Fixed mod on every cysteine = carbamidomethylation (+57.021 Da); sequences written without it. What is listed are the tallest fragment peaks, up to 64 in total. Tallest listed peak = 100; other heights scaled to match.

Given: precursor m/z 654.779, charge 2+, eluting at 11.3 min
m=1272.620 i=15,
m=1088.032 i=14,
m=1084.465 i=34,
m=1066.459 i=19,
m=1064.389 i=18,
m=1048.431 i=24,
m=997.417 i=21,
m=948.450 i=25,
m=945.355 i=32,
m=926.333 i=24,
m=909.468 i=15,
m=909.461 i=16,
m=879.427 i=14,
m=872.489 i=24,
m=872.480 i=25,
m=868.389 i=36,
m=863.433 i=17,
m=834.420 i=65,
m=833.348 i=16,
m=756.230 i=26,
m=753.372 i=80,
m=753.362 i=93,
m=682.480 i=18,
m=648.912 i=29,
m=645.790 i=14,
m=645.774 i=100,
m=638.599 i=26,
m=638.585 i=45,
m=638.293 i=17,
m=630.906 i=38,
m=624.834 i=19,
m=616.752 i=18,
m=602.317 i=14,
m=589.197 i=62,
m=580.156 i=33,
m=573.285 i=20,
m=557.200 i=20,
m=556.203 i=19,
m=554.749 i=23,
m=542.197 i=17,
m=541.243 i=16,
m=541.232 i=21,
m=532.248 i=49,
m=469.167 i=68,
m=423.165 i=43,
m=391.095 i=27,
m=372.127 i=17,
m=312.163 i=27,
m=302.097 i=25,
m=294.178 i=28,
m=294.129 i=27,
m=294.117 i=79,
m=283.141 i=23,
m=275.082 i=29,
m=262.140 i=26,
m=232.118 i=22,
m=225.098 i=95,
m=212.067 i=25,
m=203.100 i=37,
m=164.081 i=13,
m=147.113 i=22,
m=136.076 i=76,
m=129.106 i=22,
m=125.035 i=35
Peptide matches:
- SHSEDDCLAFK: 0.99
Modified residues: only the fixed ones
Formula: C54H81N15O21S
Monoisotopic mass: 1307.5452 Da
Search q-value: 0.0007
Termini: one end was not made by the enzyme
Stretches of unproven order: S1-H2, S3-E4, D6-A9
What each peak is: parent-H2O++ (645.774), b2 (225.098), y6 (753.362), b3-H2O (294.117), internal HSED (469.167), b4-H2O (423.165), y7 (868.389), y9 (1084.465), y2 (294.178), internal DDC (391.095), b8-H2O (926.333), y1 (147.113), y9-H2O (1066.459), b5 (556.203)

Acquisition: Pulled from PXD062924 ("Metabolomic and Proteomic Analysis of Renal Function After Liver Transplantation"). The sample originates from Homo sapiens. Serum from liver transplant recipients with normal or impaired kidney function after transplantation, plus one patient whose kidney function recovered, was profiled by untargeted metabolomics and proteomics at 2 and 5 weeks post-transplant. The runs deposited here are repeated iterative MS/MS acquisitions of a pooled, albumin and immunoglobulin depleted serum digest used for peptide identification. The sample: run type: pooled QC; method: iterative MS/MS, 8 µl injection, HSA/immunoglobulin depleted. Digestion: trypsin. Fragmentation method: CID.